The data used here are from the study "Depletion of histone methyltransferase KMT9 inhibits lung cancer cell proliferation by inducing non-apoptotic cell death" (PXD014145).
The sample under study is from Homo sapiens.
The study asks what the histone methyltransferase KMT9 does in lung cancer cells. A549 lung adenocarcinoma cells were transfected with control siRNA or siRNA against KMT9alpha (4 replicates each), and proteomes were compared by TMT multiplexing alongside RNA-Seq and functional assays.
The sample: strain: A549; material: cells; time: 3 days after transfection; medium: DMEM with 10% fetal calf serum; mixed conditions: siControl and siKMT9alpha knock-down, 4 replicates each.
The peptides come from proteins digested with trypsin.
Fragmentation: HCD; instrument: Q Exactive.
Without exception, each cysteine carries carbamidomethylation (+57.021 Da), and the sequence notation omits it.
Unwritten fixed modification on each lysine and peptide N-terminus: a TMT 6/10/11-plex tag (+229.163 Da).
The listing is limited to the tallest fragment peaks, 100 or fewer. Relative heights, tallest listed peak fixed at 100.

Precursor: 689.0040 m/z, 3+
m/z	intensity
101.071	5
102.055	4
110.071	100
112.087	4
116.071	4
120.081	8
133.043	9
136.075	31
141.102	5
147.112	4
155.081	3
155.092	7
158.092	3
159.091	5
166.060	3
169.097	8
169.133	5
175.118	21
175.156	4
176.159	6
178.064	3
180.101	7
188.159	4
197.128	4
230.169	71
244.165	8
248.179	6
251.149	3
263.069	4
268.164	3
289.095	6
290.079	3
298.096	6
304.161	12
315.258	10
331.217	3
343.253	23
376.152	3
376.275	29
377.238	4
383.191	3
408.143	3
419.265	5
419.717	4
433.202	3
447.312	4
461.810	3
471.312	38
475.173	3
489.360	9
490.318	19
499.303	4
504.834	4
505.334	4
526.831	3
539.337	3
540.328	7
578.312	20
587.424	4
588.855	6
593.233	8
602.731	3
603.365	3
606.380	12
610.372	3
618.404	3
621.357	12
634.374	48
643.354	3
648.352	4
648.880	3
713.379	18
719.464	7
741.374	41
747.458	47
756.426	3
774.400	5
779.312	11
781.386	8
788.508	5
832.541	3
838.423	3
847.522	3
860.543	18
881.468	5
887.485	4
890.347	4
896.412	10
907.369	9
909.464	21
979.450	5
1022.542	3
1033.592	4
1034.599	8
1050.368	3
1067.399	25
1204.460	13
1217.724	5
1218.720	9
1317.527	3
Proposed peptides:
1. FSGGYPALM[Oxidation]DCMNK - 99%
Modified residues: oxidation on M9
Elemental formula: C84[13C]8H143N19[15N]2O26S3
Precursor error: +0.8 ppm
Share of listed intensity explained: 32%
Bonds covered: 11 of 13
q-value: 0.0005
Source protein: Protein NipSnap homolog 1 (NIPSNAP1, Q9BPW8)
Residues: 128-141
Precursor neutral mass: 2063.990 Da
Order not shown by the fragments: S2-G4
Peak labels:
mz,ion
376.28,y(1)+ +K
490.32,y(2)+ +N
621.36,y(3)+ +M
781.39,y(4)+ +C
896.41,y(5)+ +D
377.24,b(1)+ +F
578.31,b(4)+ +SGG
741.37,b(5)+ +Y
838.42,b(6)+ +P
909.46,b(7)+ +A
1022.54,b(8)+ +L
979.45,y(6)-CH4SO+
713.38,a(5)+
881.47,a(7)+
376.15,internal LM[Oxidation]D
120.08,immonium F
133.04,immonium C(cam)
136.08,immonium Y
230.17,whole tag
Likely interfering peptide: IQYLIHCQWCEER (3+, m/z 688.67): y(1)+ 175.12, y(2)+ 304.16, y(3)+ 433.20, b(2)+ 471.31, y(4)+ 593.23, b(3)+ 634.37, b(4)+ 747.46, y(5)+ 779.31, b(5)+ 860.54, y(6)+ 907.37, y(7)+ 1067.40, y(8)+ 1204.46